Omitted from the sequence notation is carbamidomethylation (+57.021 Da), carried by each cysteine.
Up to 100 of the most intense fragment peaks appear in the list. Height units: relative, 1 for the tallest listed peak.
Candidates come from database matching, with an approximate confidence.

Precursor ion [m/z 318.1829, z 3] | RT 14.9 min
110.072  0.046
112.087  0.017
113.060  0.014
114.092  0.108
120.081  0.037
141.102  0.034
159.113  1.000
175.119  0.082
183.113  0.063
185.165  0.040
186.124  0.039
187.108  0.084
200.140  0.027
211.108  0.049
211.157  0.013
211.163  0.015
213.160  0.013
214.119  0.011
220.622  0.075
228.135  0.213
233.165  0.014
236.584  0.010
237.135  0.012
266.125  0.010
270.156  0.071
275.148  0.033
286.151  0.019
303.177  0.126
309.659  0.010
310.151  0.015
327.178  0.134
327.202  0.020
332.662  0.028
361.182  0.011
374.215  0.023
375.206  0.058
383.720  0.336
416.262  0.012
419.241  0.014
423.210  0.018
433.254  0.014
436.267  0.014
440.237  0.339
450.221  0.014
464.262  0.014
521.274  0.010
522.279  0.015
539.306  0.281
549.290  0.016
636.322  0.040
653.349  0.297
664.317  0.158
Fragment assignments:
a2 159.113
y3 440.237
y6++ 383.720
y5 653.349
y4 539.306
int. LN 228.135
y5++ 327.178
y2 303.177
b2 187.108
y1 175.119
y3++ 220.622
y4++ 270.156
y6-NH3++ 375.206
imm(H) 110.072
int. VL-CO 185.165
y5-NH3 636.322
int. NV-CO 186.124
int. LN-CO 200.140
int. VLN 327.202
y2-NH3 286.151
y3-NH3 423.210
imm(R-NH3) 112.087
y4-NH3 522.279
int. LNVH 464.262
y7++ 433.254
int. VL 213.160
int. VH 237.135
int. NV 214.119
int. HQ 266.125
ID: SVLNVHQR - confident, 99%
Calculated mass: 951.5250 Da
Mass error: +1.9 ppm
Explained intensity: 83%
Cleavages seen: 7 of 7

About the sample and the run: The biological material was derived from Homo sapiens. Enzymatic digestion was performed using trypsin. Precursors were fragmented using HCD.